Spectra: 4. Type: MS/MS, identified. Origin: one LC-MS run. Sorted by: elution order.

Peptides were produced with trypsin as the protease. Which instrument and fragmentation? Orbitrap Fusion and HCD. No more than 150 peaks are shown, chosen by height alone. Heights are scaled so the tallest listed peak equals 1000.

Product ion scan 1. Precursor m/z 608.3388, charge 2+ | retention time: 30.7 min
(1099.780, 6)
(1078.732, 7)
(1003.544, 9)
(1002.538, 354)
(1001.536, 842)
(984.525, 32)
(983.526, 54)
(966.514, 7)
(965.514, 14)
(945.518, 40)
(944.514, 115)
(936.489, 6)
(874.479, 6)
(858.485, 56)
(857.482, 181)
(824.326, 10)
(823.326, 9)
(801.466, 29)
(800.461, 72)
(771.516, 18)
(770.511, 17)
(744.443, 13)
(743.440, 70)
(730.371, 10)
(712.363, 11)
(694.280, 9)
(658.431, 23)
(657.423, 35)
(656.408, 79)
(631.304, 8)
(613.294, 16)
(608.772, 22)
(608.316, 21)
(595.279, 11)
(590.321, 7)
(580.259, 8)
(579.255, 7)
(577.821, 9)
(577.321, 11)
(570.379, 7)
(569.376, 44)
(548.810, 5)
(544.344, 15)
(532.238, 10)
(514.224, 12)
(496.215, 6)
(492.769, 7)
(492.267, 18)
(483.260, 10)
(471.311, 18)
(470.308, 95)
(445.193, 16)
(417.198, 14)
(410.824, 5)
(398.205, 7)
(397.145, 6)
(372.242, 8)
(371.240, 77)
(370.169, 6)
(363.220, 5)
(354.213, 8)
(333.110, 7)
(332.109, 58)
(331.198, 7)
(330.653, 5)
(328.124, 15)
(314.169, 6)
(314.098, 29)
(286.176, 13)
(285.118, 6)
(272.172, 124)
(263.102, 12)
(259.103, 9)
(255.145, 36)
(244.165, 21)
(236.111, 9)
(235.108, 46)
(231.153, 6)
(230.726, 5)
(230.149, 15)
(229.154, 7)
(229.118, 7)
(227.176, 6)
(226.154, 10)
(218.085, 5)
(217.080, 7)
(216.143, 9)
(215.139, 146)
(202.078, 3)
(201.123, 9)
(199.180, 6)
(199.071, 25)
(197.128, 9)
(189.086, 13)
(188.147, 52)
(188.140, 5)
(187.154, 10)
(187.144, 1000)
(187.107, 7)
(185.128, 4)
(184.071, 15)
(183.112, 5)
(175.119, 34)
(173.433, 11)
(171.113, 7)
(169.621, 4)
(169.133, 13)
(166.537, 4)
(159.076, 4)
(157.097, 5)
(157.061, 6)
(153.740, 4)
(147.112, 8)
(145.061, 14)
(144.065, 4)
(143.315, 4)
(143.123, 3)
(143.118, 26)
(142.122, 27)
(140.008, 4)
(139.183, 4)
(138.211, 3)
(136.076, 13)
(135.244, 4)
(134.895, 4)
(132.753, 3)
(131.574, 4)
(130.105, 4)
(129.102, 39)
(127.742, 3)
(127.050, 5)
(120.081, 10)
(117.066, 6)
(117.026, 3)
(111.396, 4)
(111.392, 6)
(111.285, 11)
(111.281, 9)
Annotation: 175.119: y1+ +R, 272.172: y2+ +P, 371.240: y3+ +V, 470.308: y4+ +V, 569.376: y5+ +V, 656.408: y6+ +S, 743.440: y7+ +S, 800.461: y8+ +G, 857.482: y9+ +G, 1001.536: y11+ +GS, 215.139: b2+ +TI, 255.145: y2-NH3+, 354.213: y3-NH3+, 363.220: y7-H2O++, 983.526: y11-H2O+, 492.267: y11-H2O++, 548.810: y12-H2O++, 197.128: b2-H2O+, 398.205: b5-H2O+, 187.144: a2+, 244.165: a3+, 117.066: int GS-CO, 127.050: int GS-H2O, 143.118: int IG-CO, 145.061: int GS, 171.113: int IG, 187.107: int SV, 259.103: int GSGG, 286.176: int SVV, 188.147: a2+ 13C, 216.143: b2+ 13C, 372.242: y3+ 13C, 471.311: y4+ 13C, 492.769: y11-H2O++ 13C, 570.379: y5+ 13C, 744.443: y7+ 13C, 801.466: y8+ 13C, 858.485: y9+ 13C, 984.525: y11-H2O+ 13C, 1002.538: y11+ 13C, 1003.544: y11+ 13C2
Candidate peptides:
1. TIGSGGSSVVVPR: 0.85
2. TLGSGGSSVVVPR: 0.10
The I/L forms fit the peaks equally well.
Mass error: +0.9 ppm | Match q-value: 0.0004 | Observed mass: 1214.663 Da

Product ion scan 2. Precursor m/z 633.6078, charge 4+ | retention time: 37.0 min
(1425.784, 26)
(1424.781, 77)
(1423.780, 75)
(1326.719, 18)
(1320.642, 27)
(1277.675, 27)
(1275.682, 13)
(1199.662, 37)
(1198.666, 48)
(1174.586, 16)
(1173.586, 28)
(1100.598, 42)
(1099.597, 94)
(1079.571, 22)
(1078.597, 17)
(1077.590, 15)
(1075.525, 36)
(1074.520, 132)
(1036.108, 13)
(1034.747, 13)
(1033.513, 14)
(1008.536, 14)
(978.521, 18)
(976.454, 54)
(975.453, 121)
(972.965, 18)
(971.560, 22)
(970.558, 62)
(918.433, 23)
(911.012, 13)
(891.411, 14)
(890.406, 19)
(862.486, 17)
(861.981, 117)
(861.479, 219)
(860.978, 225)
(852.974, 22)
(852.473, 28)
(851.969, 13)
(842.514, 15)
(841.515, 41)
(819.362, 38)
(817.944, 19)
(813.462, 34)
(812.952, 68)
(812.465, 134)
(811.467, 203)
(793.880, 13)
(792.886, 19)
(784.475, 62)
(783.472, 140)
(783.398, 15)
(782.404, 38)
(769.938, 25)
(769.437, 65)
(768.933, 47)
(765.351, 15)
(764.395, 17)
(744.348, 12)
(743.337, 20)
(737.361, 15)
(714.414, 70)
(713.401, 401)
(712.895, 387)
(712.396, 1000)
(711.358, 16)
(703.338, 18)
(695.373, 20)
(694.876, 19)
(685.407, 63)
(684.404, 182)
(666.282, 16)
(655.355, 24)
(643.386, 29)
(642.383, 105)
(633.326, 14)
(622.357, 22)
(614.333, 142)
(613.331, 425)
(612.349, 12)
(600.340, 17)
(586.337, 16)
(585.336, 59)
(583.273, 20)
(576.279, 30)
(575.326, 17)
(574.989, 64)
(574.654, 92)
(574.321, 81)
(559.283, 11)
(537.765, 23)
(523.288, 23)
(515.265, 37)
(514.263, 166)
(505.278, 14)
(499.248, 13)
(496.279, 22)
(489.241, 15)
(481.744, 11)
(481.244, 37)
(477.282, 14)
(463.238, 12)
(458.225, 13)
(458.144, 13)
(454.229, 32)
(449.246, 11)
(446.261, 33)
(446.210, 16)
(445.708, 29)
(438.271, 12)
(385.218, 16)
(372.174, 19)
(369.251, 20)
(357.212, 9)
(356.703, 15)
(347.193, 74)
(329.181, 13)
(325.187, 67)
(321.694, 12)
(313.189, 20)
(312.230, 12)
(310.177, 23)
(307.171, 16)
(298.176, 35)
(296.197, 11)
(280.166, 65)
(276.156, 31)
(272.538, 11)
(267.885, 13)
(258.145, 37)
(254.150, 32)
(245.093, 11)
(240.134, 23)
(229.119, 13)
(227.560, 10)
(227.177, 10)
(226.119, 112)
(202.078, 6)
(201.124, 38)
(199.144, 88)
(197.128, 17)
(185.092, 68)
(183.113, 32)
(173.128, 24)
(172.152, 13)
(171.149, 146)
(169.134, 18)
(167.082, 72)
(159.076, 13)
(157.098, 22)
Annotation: 276.156: y2+ +EK, 347.193: y3+ +A, 446.261: y4+ +V, 642.383: y6+ +PV, 321.694: y6++, 357.212: y7++ +A, 841.515: y8+ +K, 970.558: y9+ +E, 1099.597: y10+ +E, 1198.666: y11+ +V, 1326.719: y12+ +Q, 1423.780: y13+ +P, 768.933: y14++ +L, 860.978: y16++ +PS, 574.321: y16+++, 385.218: b3+ +RVE, 514.263: b4+ +E, 613.331: b5+ +V, 307.171: b5++, 712.396: b6+ +V, 356.703: b6++, 811.467: b7+ +V, 258.145: y2-H2O+, 329.181: y3-H2O+, 655.355: y12-NH3++, 851.969: y16-H2O++, 695.373: b6-NH3+, 978.521: b9-NH3+, 585.336: a5+, 684.404: a6+, 783.472: a7+, 157.098: int PS-CO, 167.082: int PS-H2O, 169.134: int VP-CO, 171.149: int VV-CO, 173.128: int SL-CO, 183.113: int SL-H2O, 185.092: int PS, 197.128: int VP, 199.144: int VV, 201.124: int SL, 226.119: int PQ, 229.119: int VE, 280.166: int PSL-H2O, 296.197: int VVP, 298.176: int PSL, 325.187: int PQV, 438.271: int LPQV, 454.229: int PQVE, 458.225: int EEKA, 496.279: int PVVAE, 523.288: int PSLPQ, 583.273: int PQVEE, 622.357: int PSLPQV, 172.152: int VV-CO 13C, 515.265: b4+ 13C, 574.654: y16+++ 13C, 574.989: y16+++ 13C2, 575.326: y16+++ 13C3, 586.337: a5+ 13C, 614.333: b5+ 13C, 643.386: y6+ 13C, 685.407: a6+ 13C, 713.401: b6+ 13C, 769.437: y14++ 13C, 769.938: y14++ 13C2, 784.475: a7+ 13C, 812.465: b7+ 13C, 813.462: b7+ 13C2, 842.514: y8+ 13C, 861.479: y16++ 13C, 861.981: y16++ 13C2, 862.486: y16++ 13C3, 971.560: y9+ 13C, 1100.598: y10+ 13C, 1199.662: y11+ 13C, 1424.781: y13+ 13C, 1425.784: y13+ 13C2
Candidate peptides:
1. RVEEVVVPSLPQVEEKAPVVAEK: 0.99
Mass error: +0.6 ppm | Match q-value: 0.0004 | Observed mass: 2530.402 Da

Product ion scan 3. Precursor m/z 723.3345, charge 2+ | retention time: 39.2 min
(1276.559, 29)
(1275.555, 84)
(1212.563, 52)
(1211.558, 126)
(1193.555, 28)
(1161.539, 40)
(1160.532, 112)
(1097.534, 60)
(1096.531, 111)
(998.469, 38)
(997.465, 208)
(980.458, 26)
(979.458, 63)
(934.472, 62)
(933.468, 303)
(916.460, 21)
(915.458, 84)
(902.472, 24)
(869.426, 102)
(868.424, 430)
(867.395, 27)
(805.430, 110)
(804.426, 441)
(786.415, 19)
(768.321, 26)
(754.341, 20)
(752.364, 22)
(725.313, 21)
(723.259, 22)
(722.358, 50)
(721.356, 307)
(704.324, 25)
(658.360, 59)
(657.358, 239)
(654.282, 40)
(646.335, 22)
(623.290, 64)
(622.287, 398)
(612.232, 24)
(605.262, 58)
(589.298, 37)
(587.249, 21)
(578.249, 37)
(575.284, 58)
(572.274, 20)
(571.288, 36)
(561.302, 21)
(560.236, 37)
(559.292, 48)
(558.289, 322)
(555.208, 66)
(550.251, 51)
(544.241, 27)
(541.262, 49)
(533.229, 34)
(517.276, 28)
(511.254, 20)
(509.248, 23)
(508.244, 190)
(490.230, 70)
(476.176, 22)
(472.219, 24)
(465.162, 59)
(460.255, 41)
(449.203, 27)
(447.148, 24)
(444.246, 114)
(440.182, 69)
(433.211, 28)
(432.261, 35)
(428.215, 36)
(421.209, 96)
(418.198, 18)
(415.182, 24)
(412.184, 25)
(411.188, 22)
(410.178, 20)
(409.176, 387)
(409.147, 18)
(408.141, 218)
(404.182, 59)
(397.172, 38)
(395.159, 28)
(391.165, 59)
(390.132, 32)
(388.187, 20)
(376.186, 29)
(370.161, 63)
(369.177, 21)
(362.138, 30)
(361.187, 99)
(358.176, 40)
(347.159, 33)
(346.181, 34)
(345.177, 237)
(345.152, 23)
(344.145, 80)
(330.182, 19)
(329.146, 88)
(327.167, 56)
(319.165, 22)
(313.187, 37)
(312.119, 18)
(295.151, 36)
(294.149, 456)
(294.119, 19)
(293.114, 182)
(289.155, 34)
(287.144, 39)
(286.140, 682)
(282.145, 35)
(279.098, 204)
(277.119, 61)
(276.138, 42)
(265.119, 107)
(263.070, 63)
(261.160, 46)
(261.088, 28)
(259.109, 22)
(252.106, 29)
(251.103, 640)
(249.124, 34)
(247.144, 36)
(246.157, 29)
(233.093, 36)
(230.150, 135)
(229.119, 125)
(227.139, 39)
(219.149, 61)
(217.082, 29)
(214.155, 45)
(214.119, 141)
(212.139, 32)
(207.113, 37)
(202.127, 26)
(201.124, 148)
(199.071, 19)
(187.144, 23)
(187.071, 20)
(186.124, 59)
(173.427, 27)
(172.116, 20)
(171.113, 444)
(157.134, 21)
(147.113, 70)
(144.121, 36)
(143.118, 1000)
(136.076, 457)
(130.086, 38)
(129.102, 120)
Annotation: 147.113: y1+ +K, 294.149: y2+ +M[Oxidation], 409.176: y3+ +D, 508.244: y4+ +V, 622.287: y5+ +N, 721.356: y6+ +V, 868.424: y7+ +F, 997.465: y8+ +E, 1160.532: y9+ +Y, 1275.555: y10+ +D, 171.113: b2+ +GL, 286.140: b3+ +D, 449.203: b4+ +Y, 578.249: b5+ +E, 725.313: b6+ +F, 129.102: y1-H2O+, 130.086: y1-NH3+, 230.150: y2-CH4SO+, 276.138: y2-H2O+, 277.119: y2-NH3+, 345.177: y3-CH4SO+, 391.165: y3-H2O+, 444.246: y4-CH4SO+, 490.230: y4-H2O+, 558.289: y5-CH4SO+, 605.262: y5-NH3+, 657.358: y6-CH4SO+, 704.324: y6-NH3+, 804.426: y7-CH4SO+, 933.468: y8-CH4SO+, 979.458: y8-H2O+, 1096.531: y9-CH4SO+, 1211.558: y10-CH4SO+, 560.236: b5-H2O+, 143.118: a2+, 421.209: a4+, 550.251: a5+, 186.124: int VN-CO, 201.124: int LD-CO, 214.119: int VN, 219.149: int FV-CO, 229.119: int LD, 247.144: int FV, 251.103: int DY-CO, 263.070: int DM[Oxidation], 265.119: int YE-CO, 279.098: int DY, 293.114: int YE, 313.187: int VNV, 329.146: int NVD, 358.176: int EFV-H2O, 361.187: int FVN, 362.138: int VDM[Oxidation], 376.186: int EFV, 390.132: int DYE-H2O, 408.141: int DYE, 428.215: int VNVD, 440.182: int YEF, 460.255: int FVNV, 555.208: int DYEF, 136.076: Y immonium, 144.121: a2+ 13C, 172.116: b2+ 13C, 202.127: int LD-CO 13C, 252.106: int DY-CO 13C, 287.144: b3+ 13C, 294.119: int YE 13C, 295.151: y2+ 13C, 346.181: y3-CH4SO+ 13C, 409.147: int DYE 13C, 410.178: y3+ 13C, 509.248: y4+ 13C, 559.292: y5-CH4SO+ 13C, 623.290: y5+ 13C, 658.360: y6-CH4SO+ 13C, 722.358: y6+ 13C, 805.430: y7-CH4SO+ 13C, 869.426: y7+ 13C, 934.472: y8-CH4SO+ 13C, 980.458: y8-H2O+ 13C, 998.469: y8+ 13C, 1097.534: y9-CH4SO+ 13C, 1161.539: y9+ 13C, 1212.563: y10-CH4SO+ 13C, 1276.559: y10+ 13C
Candidate peptides:
1. GLDYEFVNVDM[Oxidation]K: 0.99
Mass error: +0.0 ppm | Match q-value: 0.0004 | Observed mass: 1444.654 Da

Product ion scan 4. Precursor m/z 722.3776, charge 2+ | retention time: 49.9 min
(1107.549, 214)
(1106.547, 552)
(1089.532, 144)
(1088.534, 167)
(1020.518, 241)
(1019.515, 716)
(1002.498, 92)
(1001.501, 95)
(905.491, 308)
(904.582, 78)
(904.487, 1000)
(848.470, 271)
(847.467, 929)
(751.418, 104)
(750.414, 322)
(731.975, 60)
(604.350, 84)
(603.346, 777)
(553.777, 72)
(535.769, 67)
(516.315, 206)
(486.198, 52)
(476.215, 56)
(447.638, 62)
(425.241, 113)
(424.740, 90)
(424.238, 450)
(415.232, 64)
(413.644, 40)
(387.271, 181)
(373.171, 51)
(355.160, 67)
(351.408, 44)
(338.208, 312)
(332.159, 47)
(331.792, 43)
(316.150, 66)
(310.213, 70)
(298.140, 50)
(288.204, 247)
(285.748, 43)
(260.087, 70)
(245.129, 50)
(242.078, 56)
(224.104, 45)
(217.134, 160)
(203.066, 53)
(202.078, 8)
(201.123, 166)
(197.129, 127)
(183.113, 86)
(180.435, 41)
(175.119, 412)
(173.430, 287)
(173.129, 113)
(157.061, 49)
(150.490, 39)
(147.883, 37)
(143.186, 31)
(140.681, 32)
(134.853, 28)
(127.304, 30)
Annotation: 175.119: y1+ +R, 288.204: y2+ +L, 387.271: y3+ +V, 516.315: y4+ +E, 603.346: y5+ +S, 750.414: y6+ +F, 847.467: y7+ +P, 424.238: y7++, 904.487: y8+ +G, 1019.515: y9+ +D, 1106.547: y10+ +S, 553.777: y10++, 338.208: b3+ +[Gln->pyro-Glu]-QIL, 415.232: y7-H2O++, 1001.501: y9-H2O+, 1088.534: y10-H2O+, 197.129: a2+, 310.213: a3+, 173.129: int LS-CO, 183.113: int LS-H2O, 201.123: int LS, 203.066: int SD, 217.134: int PF-CO, 242.078: int SDG-H2O, 245.129: int PF, 260.087: int SDG, 298.140: int LSD-H2O, 316.150: int LSD, 332.159: int PFS, 373.171: int LSDG, 424.740: y7++ 13C, 604.350: y5+ 13C, 751.418: y6+ 13C, 848.470: y7+ 13C, 905.491: y8+ 13C, 1002.498: y9-H2O+ 13C, 1020.518: y9+ 13C, 1089.532: y10-H2O+ 13C, 1107.549: y10+ 13C
Candidate peptides:
1. [Gln->pyro-Glu]-QILSDGPFSEVLR: 0.99
Mass error: +0.1 ppm | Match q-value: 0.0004 | Observed mass: 1442.741 Da